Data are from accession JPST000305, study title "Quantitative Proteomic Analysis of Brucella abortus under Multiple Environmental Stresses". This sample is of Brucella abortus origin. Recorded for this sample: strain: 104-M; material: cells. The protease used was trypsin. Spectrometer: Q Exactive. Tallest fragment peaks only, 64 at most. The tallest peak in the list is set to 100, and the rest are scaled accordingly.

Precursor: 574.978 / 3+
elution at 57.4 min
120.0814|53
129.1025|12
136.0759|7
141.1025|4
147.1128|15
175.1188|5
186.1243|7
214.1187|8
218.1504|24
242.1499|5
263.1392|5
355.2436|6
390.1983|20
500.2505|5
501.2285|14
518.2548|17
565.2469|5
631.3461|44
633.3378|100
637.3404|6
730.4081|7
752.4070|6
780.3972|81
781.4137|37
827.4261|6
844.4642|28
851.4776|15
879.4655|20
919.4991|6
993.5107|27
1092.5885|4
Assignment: RVVYDFVNVIQGDAK 99%
Formula: C78H123N21O23; Matched intensity: 89%; Bond coverage: 10 of 14; Measured neutral mass: 1721.912 Da
Assignments:
| m/z | ion |
|---|---|
| 120.0814 | imm. F |
| 129.1025 | y1-H2O |
| 136.0759 | imm. Y |
| 147.1128 | y1 |
| 186.1243 | internal VN-CO |
| 214.1187 | internal VN |
| 218.1504 | y2 |
| 242.1499 | internal IQ |
| 263.1392 | internal VY |
| 355.2436 | b3 |
| 390.1983 | y4 |
| 500.2505 | y5-H2O |
| 501.2285 | y5-NH3 |
| 518.2548 | y5 |
| 631.3461 | y6 |
| 633.3378 | b5 |
| 730.4081 | y7 |
| 752.4070 | a6 |
| 780.3972 | b6 |
| 827.4261 | y8-NH3 |
| 844.4642 | y8 |
| 851.4776 | a7 |
| 879.4655 | b7 |
| 993.5107 | b8 |
| 1092.5885 | b9 |